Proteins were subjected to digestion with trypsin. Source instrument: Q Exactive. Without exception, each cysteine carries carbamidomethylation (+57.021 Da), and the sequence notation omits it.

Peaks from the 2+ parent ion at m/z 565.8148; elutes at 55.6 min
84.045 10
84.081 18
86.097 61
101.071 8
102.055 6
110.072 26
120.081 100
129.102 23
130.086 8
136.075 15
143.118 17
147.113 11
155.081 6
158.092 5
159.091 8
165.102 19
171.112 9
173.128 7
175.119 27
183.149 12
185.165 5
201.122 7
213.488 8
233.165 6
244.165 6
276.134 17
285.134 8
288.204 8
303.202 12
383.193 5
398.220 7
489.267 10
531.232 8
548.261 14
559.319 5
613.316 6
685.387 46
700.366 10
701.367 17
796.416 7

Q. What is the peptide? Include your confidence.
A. GLFQPVADGVK, firm, 99%

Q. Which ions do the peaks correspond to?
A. 120.081 = imm(F), 86.097 = imm(L/I), 685.387 = y7, 129.102 = y1-18, 84.081 = imm(K-17), 143.118 = a2, 276.134 = FQ internal, 303.202 = y3, 147.113 = y1, 84.045 = imm(Q-17), 489.267 = y5, 171.112 = b2, 130.086 = y1-17, 101.071 = imm(Q), 398.220 = y8-18^2, 796.416 = y8-17, 383.193 = PVAD internal

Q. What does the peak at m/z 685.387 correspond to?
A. m/z 685.387 = y7; the last 7 residues (PVADGVK), charge 1+.

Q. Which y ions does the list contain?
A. y1, y3, y5 and y7.

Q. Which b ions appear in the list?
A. b2.

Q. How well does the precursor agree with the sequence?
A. We calculate m/z 565.8139, so the error is +1.7 ppm.